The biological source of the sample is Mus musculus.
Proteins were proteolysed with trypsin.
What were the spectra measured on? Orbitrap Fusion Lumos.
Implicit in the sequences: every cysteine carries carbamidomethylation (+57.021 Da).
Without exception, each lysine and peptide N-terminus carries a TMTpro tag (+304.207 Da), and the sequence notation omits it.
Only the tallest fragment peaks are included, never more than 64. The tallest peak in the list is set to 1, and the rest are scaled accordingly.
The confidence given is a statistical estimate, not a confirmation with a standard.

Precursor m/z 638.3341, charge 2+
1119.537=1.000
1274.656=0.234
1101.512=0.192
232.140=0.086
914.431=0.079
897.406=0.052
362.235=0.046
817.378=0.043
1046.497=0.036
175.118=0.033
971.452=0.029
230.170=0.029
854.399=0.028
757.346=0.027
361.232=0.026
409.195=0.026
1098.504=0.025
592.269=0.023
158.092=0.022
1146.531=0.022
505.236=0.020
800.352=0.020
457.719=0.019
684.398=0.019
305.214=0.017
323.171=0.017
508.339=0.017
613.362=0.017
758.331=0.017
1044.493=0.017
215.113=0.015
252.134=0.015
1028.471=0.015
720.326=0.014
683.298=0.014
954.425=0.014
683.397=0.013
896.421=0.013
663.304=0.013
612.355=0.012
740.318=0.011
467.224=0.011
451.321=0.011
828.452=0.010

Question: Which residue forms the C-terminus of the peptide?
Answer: R (arginine).

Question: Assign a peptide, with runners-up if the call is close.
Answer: GPPGASGSEGR 99%

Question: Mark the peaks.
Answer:
ion	m/z
y(1)-NH3	158.092
y(1)	175.118
y(2)-NH3	215.113
y(2)	232.140
int. PPG	252.134
whole tag	305.214
int. PPGA	323.171
b(1)	362.235
y(9)^2	409.195
y(10)^2	457.719
int. PPGASG	467.224
y(5)	505.236
y(6)	592.269
b(4)	613.362
y(7)	663.304
b(5)	684.398
y(8)	720.326
y(9)-NH3	800.352
y(9)	817.378
b(7)	828.452
y(10)-H2O	896.421
y(10)-NH3	897.406
y(10)	914.431

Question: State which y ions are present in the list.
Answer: y1, y2, y5, y6, y7, y8, y9 and y10.

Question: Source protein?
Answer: Collagen alpha-1(XI) chain (Col11a1, Q61245), residues 1361 to 1371.

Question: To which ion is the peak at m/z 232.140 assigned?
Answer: The ion y(2) accounts for m/z 232.140: the last 2 residues (GR), charge 1+.